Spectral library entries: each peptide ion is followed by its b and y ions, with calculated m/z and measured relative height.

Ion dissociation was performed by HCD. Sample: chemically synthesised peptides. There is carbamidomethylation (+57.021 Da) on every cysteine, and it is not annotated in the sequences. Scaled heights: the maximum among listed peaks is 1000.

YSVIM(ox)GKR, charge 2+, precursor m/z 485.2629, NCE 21
<pre>
'175.1190' '240' [y1]
'251.1026' '530' [b2]
'310.6811' '90' [y5(2+)]
'350.1711' '160' [b3]
'360.2153' '880' [y6(2+)]
'403.7313' '740' [y7(2+)]
'463.2551' '190' [b4]
'507.2708' '530' [y4]
'610.2905' '70' [b5]
'620.3549' '1000' [y5]
'719.4233' '550' [y6]
'795.4069' '80' [b7]
'806.4553' '280' [y7]
</pre>

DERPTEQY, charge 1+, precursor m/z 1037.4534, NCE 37
<pre>
'245.0768' '180' [b2]
'310.1397' '400' [y2]
'401.1779' '510' [b3]
'637.2828' '240' [y5]
'728.3210' '190' [b6]
'793.3839' '170' [y6]
'922.4265' '1000' [y7]
</pre>

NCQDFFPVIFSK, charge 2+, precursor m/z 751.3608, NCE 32
<pre>
'147.1128' '100' [y1]
'234.1448' '270' [y2]
'275.0808' '440' [b2]
'381.2133' '540' [y3]
'403.1394' '90' [b3]
'494.2973' '330' [y4]
'518.1664' '130' [b4]
'593.3657' '40' [y5]
'665.2348' '40' [b5]
'690.4185' '1000' [y6]
'812.3032' '30' [b6]
'837.4869' '360' [y7]
'984.5553' '250' [y8]
'1099.5823' '280' [y9]
'1227.6409' '140' [y10]
</pre>

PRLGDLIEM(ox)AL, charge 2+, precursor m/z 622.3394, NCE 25
<pre>
'132.1019' '80' [y1]
'203.1390' '160' [y2]
'254.1611' '50' [b2]
'350.1744' '190' [y3]
'424.2667' '10' [b4]
'447.7558' '160' [b8(2+)]
'479.2170' '140' [y4]
'521.2735' '1000' [b9(2+)]
'539.2936' '110' [b5]
'556.7921' '810' [b10(2+)]
'592.3011' '30' [y5]
'652.3777' '130' [b6]
'705.3851' '30' [y6]
'765.4617' '510' [b7]
'894.5043' '360' [b8]
'990.5176' '20' [y9]
'1041.5398' '200' [b9]
'1112.5769' '100' [b10]
</pre>